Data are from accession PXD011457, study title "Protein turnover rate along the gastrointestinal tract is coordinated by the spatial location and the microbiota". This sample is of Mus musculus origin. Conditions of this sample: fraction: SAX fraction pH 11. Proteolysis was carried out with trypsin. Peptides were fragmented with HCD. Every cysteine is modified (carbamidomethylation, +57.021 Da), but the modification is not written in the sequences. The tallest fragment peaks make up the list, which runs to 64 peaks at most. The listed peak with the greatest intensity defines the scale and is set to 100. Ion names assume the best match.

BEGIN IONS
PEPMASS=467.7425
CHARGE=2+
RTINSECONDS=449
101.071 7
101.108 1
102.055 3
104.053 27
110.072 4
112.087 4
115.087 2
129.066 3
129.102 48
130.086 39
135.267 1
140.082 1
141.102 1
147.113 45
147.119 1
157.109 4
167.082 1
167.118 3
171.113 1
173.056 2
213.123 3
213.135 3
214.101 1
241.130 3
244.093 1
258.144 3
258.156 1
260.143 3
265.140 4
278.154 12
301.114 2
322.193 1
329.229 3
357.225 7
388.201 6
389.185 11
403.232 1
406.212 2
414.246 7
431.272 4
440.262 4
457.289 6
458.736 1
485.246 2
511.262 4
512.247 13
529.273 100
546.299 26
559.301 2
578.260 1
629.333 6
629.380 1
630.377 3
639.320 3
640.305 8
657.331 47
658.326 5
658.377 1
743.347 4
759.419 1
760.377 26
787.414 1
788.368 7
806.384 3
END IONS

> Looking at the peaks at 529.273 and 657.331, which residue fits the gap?
That is a gap of 128.058, so it matches glutamine (Q) (residue mass 128.059).

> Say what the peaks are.
- y1, 147.113
- y2, 278.154
- y3, 406.212
- y5, 578.260
- b2, 258.156
- b3, 357.225
- b4, 414.246
- b5, 529.273
- b5^2, 265.140
- b6, 657.331
- b7, 788.368
- y1-18, 129.102
- y1-17, 130.086
- y2-18, 260.143
- y3-18, 388.201
- y3-17, 389.185
- b2-17, 241.130
- b5-18, 511.262
- b5-17, 512.247
- b6-18, 639.320
- b6-17, 640.305
- a3, 329.229
- a6, 629.333
- a7, 760.377
- p-18^2, 458.736
- GD internal, 173.056
- DQ internal, 244.093
- TVG internal, 258.144
- GDQ internal, 301.114
- Q immonium, 101.071
- K immonium, 101.108
- M immonium, 104.053
- R-17 immonium, 112.087

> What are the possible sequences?
RTVGDQMK, 0.99

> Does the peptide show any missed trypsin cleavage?
The enzyme failed to cut after R1, giving a count of 1.